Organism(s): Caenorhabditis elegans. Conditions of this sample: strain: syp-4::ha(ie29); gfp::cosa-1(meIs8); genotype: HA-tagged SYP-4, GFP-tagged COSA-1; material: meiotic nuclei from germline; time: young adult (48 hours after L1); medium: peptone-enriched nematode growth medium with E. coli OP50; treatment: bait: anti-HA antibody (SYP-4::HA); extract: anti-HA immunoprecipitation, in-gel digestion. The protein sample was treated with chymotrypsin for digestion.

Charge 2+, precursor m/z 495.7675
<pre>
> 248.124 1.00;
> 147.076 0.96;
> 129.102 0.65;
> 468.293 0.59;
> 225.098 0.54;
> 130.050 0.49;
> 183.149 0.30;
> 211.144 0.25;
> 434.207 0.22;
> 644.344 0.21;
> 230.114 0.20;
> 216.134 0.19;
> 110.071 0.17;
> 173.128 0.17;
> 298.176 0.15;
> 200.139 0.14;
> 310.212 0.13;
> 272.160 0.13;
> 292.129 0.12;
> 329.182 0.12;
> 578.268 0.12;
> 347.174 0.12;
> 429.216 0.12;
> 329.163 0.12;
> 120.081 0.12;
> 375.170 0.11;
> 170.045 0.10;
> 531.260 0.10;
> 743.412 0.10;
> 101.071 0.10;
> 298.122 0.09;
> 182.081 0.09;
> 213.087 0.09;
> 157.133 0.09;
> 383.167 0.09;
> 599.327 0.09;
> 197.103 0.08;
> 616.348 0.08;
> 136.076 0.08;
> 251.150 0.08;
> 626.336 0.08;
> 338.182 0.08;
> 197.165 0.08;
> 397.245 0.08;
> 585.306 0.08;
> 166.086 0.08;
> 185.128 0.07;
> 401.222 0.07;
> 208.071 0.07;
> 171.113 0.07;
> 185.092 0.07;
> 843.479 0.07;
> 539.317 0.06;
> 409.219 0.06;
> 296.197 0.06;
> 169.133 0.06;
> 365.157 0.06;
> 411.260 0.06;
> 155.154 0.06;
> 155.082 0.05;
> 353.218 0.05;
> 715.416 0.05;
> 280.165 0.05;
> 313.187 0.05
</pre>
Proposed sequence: SKMSPIVTQ
How sure: 99%
Modifications: none
Chemical formula: C42H75N11O14S
Error: -1.1 ppm
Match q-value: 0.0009
Organism: Caenorhabditis elegans
Precursor neutral mass: 989.520 Da
Cleavage: one end was not made by the enzyme
Residues the ladder does not order: S1-K2
Peak labels:
ion	m/z
immonium Q	101.071
y1-NH3	130.050
y1	147.076
b2	216.134
y2-H2O	230.114
y2	248.124
int. SPI-H2O	280.165
int. SPI	298.176
int. PIV	310.212
b3-H2O	329.163
y3-H2O	329.182
b3	347.174
int. SPIV	397.245
int. PIVT	411.260
int. MSPI	429.216
b4	434.207
b5	531.260
y5-H2O	539.317
a6	616.348
b6-H2O	626.336
b6	644.344
a7	715.416
b7	743.412